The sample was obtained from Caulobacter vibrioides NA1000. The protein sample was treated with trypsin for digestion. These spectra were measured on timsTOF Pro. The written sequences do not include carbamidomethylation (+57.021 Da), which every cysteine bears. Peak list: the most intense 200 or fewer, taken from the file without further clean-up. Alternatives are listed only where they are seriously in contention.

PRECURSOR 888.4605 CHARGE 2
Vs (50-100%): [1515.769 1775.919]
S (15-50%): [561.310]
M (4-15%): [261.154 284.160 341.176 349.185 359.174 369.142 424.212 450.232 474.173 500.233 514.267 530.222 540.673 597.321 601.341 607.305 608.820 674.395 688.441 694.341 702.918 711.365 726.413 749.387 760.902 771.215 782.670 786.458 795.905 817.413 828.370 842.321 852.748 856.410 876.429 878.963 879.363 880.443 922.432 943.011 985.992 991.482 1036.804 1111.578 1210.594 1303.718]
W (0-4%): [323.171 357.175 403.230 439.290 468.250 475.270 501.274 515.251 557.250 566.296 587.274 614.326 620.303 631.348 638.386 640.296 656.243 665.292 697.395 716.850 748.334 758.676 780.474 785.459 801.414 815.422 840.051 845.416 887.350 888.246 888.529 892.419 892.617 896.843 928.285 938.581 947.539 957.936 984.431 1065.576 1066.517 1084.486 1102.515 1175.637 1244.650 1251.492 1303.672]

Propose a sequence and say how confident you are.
{"FLPDKAIDLVDEASSR": "95%"}

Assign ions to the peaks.
349.185 y3, 601.341 b5, 614.326 b11²⁺, 749.387 b14-NH3²⁺, 785.459 b7, 801.414 b15²⁺, 876.429 y8, 991.482 y9, 1303.672 y12, 1515.769 y14, 1775.919 precursor

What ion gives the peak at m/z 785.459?
The m/z 785.459 peak is b7, meaning the first 7 residues (FLPDKAI), charge 1+.

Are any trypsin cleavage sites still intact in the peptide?
Uncut after K5; total 1.

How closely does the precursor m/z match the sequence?
Error in ppm: -2.1 (calculated m/z 888.4623).

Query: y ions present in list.
y3, y8, y9, y12 and y14.